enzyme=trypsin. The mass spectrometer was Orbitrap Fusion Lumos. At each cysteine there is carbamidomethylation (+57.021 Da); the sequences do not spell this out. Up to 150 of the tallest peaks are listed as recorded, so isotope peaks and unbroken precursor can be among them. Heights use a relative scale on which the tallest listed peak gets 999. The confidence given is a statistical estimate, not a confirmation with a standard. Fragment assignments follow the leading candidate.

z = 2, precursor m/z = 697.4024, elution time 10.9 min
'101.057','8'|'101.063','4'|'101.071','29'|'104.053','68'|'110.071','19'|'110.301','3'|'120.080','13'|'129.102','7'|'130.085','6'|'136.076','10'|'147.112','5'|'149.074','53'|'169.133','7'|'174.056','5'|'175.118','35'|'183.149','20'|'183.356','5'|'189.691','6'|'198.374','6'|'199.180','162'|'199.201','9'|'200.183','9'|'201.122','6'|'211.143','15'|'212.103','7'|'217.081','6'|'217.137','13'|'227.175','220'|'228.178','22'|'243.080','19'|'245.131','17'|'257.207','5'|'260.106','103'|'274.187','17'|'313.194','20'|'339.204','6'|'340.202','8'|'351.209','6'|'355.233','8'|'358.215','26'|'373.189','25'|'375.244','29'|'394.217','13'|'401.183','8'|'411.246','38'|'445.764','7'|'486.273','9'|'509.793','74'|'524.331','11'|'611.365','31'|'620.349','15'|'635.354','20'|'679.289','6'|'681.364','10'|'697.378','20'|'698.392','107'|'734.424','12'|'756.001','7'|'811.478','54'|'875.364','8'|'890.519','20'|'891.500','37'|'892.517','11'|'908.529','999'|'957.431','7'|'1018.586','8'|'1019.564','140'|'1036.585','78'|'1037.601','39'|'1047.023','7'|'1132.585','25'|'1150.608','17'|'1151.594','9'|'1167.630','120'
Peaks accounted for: [(175.12, "y1"), (274.19, "y2"), (411.25, "y3"), (524.33, "y4"), (611.37, "y5"), (811.48, "y7"), (908.53, "y8"), (1036.59, "y9"), (1167.63, "y10"), (227.18, "b2"), (358.22, "b3"), (486.27, "b4"), (394.22, "y3-NH3"), (681.36, "y6-NH3"), (890.52, "y8-H2O"), (891.50, "y8-NH3"), (445.76, "y8-H2O 2+"), (1018.59, "y9-H2O"), (1019.56, "y9-NH3"), (509.79, "y9-H2O 2+"), (1150.61, "y10-NH3"), (340.20, "b3-H2O"), (199.18, "a2"), (183.15, "internal PL-CO"), (201.12, "internal LS"), (211.14, "internal PL"), (217.14, "internal LM-CO"), (245.13, "internal LM"), (260.11, "internal MQ"), (339.20, "internal QPL"), (373.19, "internal LMQ"), (635.35, "internal PLSSIH"), (101.07, "Imm-Q"), (104.05, "Imm-M"), (110.07, "Imm-H"), (200.18, "a2 13C"), (228.18, "b2 13C")]
Match: LLMQPLSSIHVR
Estimated probability: 99%
Modified residues: none | Elemental formula: C62H108N18O16S | Theoretical neutral mass: 1392.7911 Da | Precursor mass error: -0.6 ppm | Share of listed intensity explained: 83% | Cleavages seen: 9 of 11 | Order taken from the database: L6-S7